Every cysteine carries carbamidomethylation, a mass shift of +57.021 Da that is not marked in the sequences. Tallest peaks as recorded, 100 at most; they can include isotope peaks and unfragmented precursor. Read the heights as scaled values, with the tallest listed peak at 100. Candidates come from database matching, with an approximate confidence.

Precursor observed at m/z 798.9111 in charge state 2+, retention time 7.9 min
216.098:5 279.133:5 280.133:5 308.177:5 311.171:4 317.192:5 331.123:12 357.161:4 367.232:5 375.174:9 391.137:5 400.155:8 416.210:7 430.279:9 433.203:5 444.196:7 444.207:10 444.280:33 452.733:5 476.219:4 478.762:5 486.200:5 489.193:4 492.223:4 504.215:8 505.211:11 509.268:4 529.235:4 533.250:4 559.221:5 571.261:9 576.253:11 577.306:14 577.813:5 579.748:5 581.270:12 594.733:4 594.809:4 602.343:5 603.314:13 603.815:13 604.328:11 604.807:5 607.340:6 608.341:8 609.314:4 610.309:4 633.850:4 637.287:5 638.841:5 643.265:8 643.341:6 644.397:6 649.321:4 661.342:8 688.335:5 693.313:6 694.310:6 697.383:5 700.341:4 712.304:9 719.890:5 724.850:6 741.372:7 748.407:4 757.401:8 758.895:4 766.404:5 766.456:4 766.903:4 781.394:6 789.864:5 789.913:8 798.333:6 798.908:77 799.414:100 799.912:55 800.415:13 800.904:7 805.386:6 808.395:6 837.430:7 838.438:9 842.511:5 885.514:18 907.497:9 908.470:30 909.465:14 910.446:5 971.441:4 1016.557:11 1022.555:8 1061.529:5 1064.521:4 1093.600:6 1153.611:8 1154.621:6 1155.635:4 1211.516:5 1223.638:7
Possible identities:
  TNDIHMEIVNLAAR 99%
Elemental formula: C67H113N21O22S
Monoisotopic mass: 1595.8090 Da
Explained intensity: 42%
Cleavages seen: 7 of 13
Protein's organism: Acetivibrio thermocellus
Precursor neutral mass: 1595.808 Da
Residues the ladder does not order: T1-N2, E7-N10, A12-R14
What each peak is: 216.10 [b2]; 317.19 [y3]; 331.12 [b3]; 416.21 [a4]; 430.28 [y4]; 444.21 [b4]; 577.31 [y10²⁺]; 577.81 [y10²⁺ M+1]; 581.27 [b5]; 633.85 [y11²⁺]; 712.30 [b6]; 789.91 [p-H2O²⁺]; 798.91 [p²⁺]; 799.41 [p²⁺ M+1]; 799.91 [p²⁺ M+2]; 800.42 [p²⁺ M+3]; 885.51 [y8]; 1016.56 [y9]; 1153.61 [y10]; 1154.62 [y10 M+1]
Apparently also in the isolation window: NLM(ox)EALATEYPTVK (2+, m/z 798.40): 444.28 [y4]; 607.34 [y5]; 688.34 [b6]; 837.43 [y7]; 908.47 [y8]

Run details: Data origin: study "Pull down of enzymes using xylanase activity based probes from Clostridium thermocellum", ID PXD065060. Sample: Acetivibrio thermocellus DSM 2360. Experimental condition: strain: DSM 2360; material: secretome; medium: MTC medium with cellobiose. The protease used was trypsin. Instrument | timsTOF HT.